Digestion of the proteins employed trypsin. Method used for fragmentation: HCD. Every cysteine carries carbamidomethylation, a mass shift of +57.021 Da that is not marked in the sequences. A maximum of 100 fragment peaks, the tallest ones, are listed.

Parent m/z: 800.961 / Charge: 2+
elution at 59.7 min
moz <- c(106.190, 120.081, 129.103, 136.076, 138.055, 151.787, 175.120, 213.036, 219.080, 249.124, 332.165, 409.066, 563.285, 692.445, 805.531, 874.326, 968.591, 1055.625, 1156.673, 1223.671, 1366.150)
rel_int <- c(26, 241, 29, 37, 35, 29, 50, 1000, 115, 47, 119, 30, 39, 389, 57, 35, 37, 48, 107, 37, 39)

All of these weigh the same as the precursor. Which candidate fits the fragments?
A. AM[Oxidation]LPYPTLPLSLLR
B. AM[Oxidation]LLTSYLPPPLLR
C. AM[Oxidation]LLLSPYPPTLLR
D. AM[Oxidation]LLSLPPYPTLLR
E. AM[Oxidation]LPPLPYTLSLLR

AM[Oxidation]LLTSYLPPPLLR, candidate B.

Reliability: 0.99
Ions assigned: 692.445 is y6, 332.165 is b3, 219.080 is b2, 1156.673 is y10, 805.531 is y7, 175.120 is y1, 1055.625 is y9, 136.076 is Imm-Y, 968.591 is y8